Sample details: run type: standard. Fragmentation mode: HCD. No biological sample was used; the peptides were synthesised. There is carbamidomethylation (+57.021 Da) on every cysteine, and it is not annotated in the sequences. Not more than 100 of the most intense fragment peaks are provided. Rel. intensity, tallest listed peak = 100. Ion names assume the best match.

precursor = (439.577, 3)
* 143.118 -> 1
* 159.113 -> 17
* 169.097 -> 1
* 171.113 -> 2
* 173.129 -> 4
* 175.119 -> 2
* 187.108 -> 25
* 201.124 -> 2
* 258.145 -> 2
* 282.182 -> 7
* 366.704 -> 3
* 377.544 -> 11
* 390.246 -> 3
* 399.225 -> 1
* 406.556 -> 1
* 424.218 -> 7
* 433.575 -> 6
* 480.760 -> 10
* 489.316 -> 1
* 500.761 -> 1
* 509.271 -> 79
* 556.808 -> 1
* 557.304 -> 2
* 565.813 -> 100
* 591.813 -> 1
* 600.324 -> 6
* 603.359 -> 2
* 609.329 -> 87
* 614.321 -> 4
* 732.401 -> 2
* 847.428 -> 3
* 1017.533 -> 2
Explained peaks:
- 565.813: y10++
- 609.329: y11++
- 509.271: y9++
- 187.108: b2+
- 159.113: a2+
- 377.544: y10+++
- 480.760: y8++
- 282.182: b3-H2O+
- 424.218: y7++
- 433.575: prec-H2O+++
- 600.324: y11-H2O++
- 173.129: int(SL-CO)
- 390.246: y3+
- 366.704: y6++
- 847.428: y7+
- 603.359: y5+
- 201.124: int(SL)
- 1017.533: y9+
- 732.401: y6+
- 258.145: int(SLG)
- 171.113: int(LG)
- 557.304: y10-NH3++
- 175.119: y1+
- 143.118: int(LG-CO)
- 556.808: y10-H2O++
- 406.556: y11+++
- 399.225: int(LGLD)
- 489.316: y4+
- 169.097: b2-H2O+
- 500.761: y9-NH3++
Hits:
1) VSLGLDENVSKR, 99%
Monoisotopic mass: 1315.7096 Da
Intensity explained: 99%
Backbone bonds with an ion: 10 of 11
Residues the ladder does not order: S10-K11